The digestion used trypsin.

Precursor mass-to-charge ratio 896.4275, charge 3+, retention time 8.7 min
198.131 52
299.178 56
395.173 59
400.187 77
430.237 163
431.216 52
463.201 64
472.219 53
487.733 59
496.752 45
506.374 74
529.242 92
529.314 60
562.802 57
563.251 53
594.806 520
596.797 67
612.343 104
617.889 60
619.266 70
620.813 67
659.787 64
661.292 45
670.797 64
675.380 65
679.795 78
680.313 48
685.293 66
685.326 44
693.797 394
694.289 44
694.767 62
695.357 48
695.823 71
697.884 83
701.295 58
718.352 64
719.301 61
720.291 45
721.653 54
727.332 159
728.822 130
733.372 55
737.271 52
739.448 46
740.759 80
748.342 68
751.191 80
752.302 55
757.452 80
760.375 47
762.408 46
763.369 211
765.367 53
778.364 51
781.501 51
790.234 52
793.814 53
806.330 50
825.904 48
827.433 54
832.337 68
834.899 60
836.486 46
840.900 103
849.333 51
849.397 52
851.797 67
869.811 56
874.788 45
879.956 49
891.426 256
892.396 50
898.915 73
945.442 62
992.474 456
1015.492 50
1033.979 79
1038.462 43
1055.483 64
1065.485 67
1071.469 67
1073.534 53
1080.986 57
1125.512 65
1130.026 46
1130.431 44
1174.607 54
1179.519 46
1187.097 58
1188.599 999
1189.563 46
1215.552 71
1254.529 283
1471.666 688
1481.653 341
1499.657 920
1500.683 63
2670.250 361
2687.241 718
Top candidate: EKLSDSSYQSM[Oxidation]NIPVTQSM[Oxidation]VPSAR [90%]
Modified residues: oxidation on M11 and oxidation on M19
Formula: C111H183N31O42S2
Calculated mass: 2686.2578 Da
Error: +1.1 ppm
Cleavages seen: 10 of 23
Neutral mass: 2686.261 Da
Order not shown by the fragments: E1-K2, L3-Q9, M11-N12, P14-V15, S18-M19, P21-R24
Peak identities:
mz,ion
430.24,y4
472.22,internal M[Oxidation]NIP
487.73,y9-H2O^2+
496.75,y9^2+
529.31,y5
562.80,y11-CH4SO^2+
563.25,b10^2+
594.81,y11^2+
612.34,y6-CH4SO
693.80,b12^2+
763.37,y7
827.43,y8-CH4SO
891.43,y8
892.40,b8-H2O
898.92,b16^2+
992.47,y9
1038.46,b9
1071.47,b19-NH3^2+
1073.53,y10-H2O
1125.51,b10
1188.60,y11
1215.55,y22^2+
1254.53,b11-H2O
1471.67,a13
1481.65,b13-H2O
1499.66,b13
2687.24,p